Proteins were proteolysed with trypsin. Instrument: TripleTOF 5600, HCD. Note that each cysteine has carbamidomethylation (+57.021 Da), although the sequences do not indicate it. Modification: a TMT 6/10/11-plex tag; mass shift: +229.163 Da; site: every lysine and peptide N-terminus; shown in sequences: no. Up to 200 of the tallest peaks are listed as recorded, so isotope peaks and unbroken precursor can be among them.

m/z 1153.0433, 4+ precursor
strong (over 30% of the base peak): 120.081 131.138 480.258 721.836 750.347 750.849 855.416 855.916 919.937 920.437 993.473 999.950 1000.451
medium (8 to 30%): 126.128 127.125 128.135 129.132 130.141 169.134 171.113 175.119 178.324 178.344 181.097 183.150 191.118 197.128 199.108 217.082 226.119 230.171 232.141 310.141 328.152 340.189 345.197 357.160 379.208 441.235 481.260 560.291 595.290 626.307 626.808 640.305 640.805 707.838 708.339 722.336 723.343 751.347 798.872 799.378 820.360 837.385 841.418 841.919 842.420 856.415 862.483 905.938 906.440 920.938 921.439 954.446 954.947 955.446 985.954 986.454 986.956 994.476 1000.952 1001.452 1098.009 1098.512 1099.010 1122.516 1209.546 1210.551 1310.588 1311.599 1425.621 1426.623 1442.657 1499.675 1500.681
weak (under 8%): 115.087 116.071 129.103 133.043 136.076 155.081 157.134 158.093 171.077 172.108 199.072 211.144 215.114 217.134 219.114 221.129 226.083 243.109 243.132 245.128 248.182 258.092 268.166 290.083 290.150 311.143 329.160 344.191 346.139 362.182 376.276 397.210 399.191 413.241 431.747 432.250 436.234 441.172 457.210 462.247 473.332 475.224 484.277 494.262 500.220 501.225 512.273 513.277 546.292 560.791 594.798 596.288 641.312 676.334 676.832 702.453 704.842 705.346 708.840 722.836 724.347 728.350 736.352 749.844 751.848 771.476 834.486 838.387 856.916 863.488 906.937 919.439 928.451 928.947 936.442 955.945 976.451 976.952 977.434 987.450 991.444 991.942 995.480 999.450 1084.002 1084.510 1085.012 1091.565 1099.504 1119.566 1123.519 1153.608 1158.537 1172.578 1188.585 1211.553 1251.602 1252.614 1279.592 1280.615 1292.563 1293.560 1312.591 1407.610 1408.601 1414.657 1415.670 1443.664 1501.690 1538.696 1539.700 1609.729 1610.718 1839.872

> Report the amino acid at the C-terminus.
R, that is, arginine.

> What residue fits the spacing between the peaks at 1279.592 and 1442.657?
gap=163.065; residue=tyrosine (Y); residue mass=163.063

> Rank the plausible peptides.
DKCPCCYGPLECPVFPTELAFALDTSEGVNQDTFGR
Conf.: 99%

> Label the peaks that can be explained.
- b8^2+, 750.347
- b8^2+ isotope, 750.849
- b11^2+, 919.937
- b11^2+ isotope, 920.437
- b12^2+ isotope, 1000.451
- y4, 480.258
- b12^2+, 999.950
- imm. F, 120.081
- b10^2+, 855.416
- reporter ion, 131.138
- b10^2+ isotope, 855.916
- y9, 993.473
- b7^2+, 721.836
- tag ion, 230.171
- reporter ion, 130.141
- reporter ion, 129.132
- b11^2+ 2nd isotope, 920.938
- b12^2+ 2nd isotope, 1000.952
- reporter ion, 128.135
- int PTE, 328.152
- int PV-28, 169.134
- int PT-18, 181.097
- b8^2+ 2nd isotope, 751.347
- int PTE-18, 310.141
- reporter ion, 126.128
- b6^2+, 640.305
- y7, 837.385
- int CPV, 357.160
- b1, 345.197
- reporter ion, 127.125
- y12, 1310.588
- b7^2+ isotope, 722.336
- y1, 175.119
- y9 isotope, 994.476
- b10^2+ 2nd isotope, 856.415
- b8, 1499.675
- b14^2+ isotope, 1098.512
- int PTEL, 441.235
- b3, 862.483
- y5, 595.290
- int PV, 197.128
- y12 isotope, 1311.599
- int PT, 199.108
- b14^2+, 1098.009
- y11, 1209.546
- y2, 232.141
- y3, 379.208
- b9^2+, 798.872
- b6^2+ isotope, 640.805
- y13, 1425.621
- y13 isotope, 1426.623
- b14^2+ 2nd isotope, 1099.010
- b8 isotope, 1500.681
- y4 isotope, 481.260
- b7, 1442.657
- int PT-28, 171.113
- y10, 1122.516
- int PL-28, 183.150
- b5^2+, 560.291
- b9^2+ isotope, 799.378
- y7-17, 820.360
- y11 isotope, 1210.551
- int AF-28, 191.118
- int DT, 217.082
- int PLE, 340.189
- b11^2+ 3rd isotope, 921.439
- b12^2+ 3rd isotope, 1001.452
- y14, 1538.696
- b8^2+ 3rd isotope, 751.848
- b2, 702.453
- y1-17, 158.093
- b3^2+, 431.747
- a6, 1251.602
- y7 isotope, 838.387
- a3, 834.486
- imm. C(cam), 133.043
- int PL, 211.144
- int PTELA, 512.273
- y10 isotope, 1123.519
- int PLEC, 500.220
- b6, 1279.592
- b6^2+ 2nd isotope, 641.312
- b3 isotope, 863.488
- b12-17^2+, 991.444
- b5^2+ isotope, 560.791
- imm. Y, 136.076
- y2-17, 215.114
- y8, 936.442
- int GP, 155.081
- y9 2nd isotope, 995.480
- int GPLE, 397.210
- y14 isotope, 1539.700
- y8-17, 919.439
- y4-18, 462.247
- b5, 1119.566
- int AF, 219.114
- int FP-28, 217.134
- int GPL, 268.166
- b10^2+ 3rd isotope, 856.916
- int PTE-18 isotope, 311.143
- y12 2nd isotope, 1312.591
- y15, 1609.729
- int NQ, 243.109
- b7^2+ 2nd isotope, 722.836
- y5 isotope, 596.288
- b12-17^2+ isotope, 991.942
- y11 2nd isotope, 1211.553
- b14^2+ 3rd isotope, 1099.504
- int CP, 258.092
- b7 isotope, 1443.664
- a6 isotope, 1252.614
- int EC, 290.083
- y3-17, 362.182
- y13-17, 1408.601
- b3^2+ isotope, 432.250
- y9-17, 976.451
- int PLEC isotope, 501.225
- int FP, 245.128
- int PTELA isotope, 513.277
- y13-18, 1407.610
- int AFA, 290.150
- int LE, 243.132
- b8 2nd isotope, 1501.690
- int DT-18, 199.072

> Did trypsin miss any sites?
Cleavage did not occur after K2; the total is 1.